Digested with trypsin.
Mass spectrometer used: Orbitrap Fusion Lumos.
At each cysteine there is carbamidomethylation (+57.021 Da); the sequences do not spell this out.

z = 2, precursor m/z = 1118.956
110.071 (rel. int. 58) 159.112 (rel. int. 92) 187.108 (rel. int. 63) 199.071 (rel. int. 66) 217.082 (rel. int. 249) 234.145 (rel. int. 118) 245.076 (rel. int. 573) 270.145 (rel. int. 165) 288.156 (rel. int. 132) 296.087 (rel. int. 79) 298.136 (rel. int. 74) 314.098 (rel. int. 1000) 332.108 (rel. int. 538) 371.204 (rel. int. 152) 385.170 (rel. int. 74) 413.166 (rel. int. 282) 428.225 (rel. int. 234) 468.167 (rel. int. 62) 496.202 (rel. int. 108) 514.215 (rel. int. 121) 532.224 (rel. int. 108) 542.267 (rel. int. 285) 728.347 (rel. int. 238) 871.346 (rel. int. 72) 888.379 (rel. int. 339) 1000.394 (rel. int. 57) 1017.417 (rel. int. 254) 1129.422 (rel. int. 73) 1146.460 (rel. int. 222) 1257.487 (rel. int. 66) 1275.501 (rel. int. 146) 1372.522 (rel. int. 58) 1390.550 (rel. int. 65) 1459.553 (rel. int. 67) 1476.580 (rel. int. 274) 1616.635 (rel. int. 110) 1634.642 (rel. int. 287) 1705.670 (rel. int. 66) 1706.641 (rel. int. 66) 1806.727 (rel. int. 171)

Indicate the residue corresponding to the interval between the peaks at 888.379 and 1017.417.
Observed 129.038, residue mass 129.043, matched to glutamate (E).

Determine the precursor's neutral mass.
Neutral mass: 2235.897 Da; formula: (m/z − 1.00728) × 2.

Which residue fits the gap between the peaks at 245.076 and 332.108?
A difference of 87.032 is observed; it matches serine (S), residue mass 87.032.

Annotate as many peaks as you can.
y2 +SK (234.145), y3 +H (371.204), y4 +G (428.225), y5 +N (542.267), y6 +W (728.347), y7 +C (888.379), y8 +E (1017.417), y9 +E (1146.460), y10 +E (1275.501), y12 +SN (1476.580), y14 +GT (1634.642), y15 +A (1705.670), y16 +T (1806.727), b2 +DE (245.076), b3 +S (332.108), b5 +VT (532.224), y7-17 (871.346), y8-17 (1000.394), y10-18 (1257.487), y11-17 (1372.522), y12-17 (1459.553), y14-18 (1616.635), b3-18 (314.098), b4-18 (413.166), b5-18 (514.215), a2 (217.082), int SV-28 (159.112), int SV (187.108), int SVT-18 (270.145), int SVT (288.156), immonium H (110.071)

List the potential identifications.
DESVTAGTSNEEECWNGHSK [firm, 99%]